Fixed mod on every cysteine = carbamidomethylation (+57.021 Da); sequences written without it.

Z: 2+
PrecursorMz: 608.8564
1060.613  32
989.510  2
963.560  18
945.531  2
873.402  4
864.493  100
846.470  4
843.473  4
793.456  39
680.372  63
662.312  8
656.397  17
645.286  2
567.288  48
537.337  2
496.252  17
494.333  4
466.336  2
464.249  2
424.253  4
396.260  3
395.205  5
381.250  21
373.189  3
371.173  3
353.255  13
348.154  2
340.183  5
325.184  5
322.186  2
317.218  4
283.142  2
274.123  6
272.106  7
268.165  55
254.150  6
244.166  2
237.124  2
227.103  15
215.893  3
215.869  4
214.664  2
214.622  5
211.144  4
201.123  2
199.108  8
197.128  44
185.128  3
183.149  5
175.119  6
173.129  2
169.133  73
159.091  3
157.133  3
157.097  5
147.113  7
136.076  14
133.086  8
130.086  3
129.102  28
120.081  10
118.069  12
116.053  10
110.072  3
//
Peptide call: GVPVAILATYGR
Match confidence: 99%
Calculated monoisotopic mass: 1215.6976 Da | Precursor error: +0.6 ppm | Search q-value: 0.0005 | Organism: Brachypodium distachyon | Measured neutral mass: 1215.698 Da | Order taken from the database: G1-V2, Y10-G11
Annotated peaks:
  129.102 a2
  136.076 immonium Y
  157.097 b2
  157.133 int(AI-CO)
  169.133 int(VP-CO)
  175.119 y1
  185.128 int(AI)
  197.128 int(VP)
  254.150 b3
  268.165 int(PVA)
  381.250 int(PVAI)
  395.205 y3
  396.260 a5
  424.253 b5
  494.333 int(PVAIL)
  496.252 y4
  537.337 b6
  567.288 y5
  680.372 y6
  793.456 y7
  864.493 y8
  963.560 y9
  1060.613 y10

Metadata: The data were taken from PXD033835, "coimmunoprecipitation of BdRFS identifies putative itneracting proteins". The sample material stems from Brachypodium distachyon. Conditions of this sample: material: leaf; health: healthy; extract: co-immunoprecipitation eluate, in-gel trypsin digest. Proteins were digested with trypsin. Acquisition instrument: Q Exactive HF. Multiply charged fragments may be listed at their singly charged m/z, since the data were charge-deconvoluted.